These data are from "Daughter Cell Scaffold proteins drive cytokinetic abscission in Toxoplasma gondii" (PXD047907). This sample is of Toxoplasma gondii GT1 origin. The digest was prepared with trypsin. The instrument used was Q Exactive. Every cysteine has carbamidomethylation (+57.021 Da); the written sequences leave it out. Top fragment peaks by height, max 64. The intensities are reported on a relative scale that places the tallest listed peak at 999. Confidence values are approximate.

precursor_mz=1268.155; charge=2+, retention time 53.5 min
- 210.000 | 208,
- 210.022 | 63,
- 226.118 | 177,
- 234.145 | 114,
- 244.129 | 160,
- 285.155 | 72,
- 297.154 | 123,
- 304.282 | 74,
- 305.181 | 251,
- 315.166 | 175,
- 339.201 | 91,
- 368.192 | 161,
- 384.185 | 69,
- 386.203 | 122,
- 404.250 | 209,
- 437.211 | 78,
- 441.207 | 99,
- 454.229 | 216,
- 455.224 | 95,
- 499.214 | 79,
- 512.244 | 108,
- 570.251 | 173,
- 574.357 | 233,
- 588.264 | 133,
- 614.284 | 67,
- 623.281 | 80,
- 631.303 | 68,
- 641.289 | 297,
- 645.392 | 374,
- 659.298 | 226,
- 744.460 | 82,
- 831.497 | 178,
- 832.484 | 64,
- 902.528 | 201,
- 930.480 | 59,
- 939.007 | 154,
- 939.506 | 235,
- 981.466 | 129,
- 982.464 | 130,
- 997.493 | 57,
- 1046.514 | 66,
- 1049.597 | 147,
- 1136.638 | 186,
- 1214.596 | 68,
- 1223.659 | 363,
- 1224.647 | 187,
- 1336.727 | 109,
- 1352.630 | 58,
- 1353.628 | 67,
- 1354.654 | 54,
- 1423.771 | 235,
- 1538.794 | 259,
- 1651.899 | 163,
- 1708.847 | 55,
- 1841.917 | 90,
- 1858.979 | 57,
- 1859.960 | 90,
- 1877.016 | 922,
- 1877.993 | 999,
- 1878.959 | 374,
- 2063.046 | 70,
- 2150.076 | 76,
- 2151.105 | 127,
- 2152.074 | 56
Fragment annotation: y2+ +SK (234.145); y3+ +A (305.181); y4+ +V (404.250); y6+ +GL (574.357); y7+ +A (645.392); y8+ +V (744.460); y9+ +S (831.497); y10+ +A (902.528); y11+ +F (1049.597); y12+ +S (1136.638); y13+ +S (1223.659); y15+ +SL (1423.771); y16+ +D (1538.794); y17+ +L (1651.899); y19+ +PQ (1877.016); y19++ (939.007); y21+ +GE (2063.046); y22+ +S (2150.076); b3+ +TAA (244.129); b4+ +A (315.166); b5+ +A (386.203); b8+ +SGE (659.298); b11+ +PQL (997.493); y19-H2O+ (1858.979); y19-NH3+ (1859.960); y19-NH3++ (930.480); b3-H2O+ (226.118); b4-H2O+ (297.154); b5-H2O+ (368.192); b6-H2O+ (455.224); b7-H2O+ (512.244); b8-H2O+ (641.289); a8+ (631.303); int. AAAA (285.155); int. PQL (339.201); int. PQLD (454.229); y19++ 13C (939.506)
Hits:
  TAAAASGEPQLDSLSSFASVAGLVASK - firm, 99%
Modified residues: none | Monoisotopic mass: 2534.2864 Da | Intensity explained: 64% | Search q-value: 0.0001 | Source protein: Mov34/MPN/PAD-1 family protein (TGGT1_269250, A0A125YH11) | Protein's organism: Toxoplasma gondii | Measured neutral mass: 2534.295 Da | Order not shown by the fragments: T1-A3, G7-E8, P9-Q10, S13-L14, G22-L23, S26-K27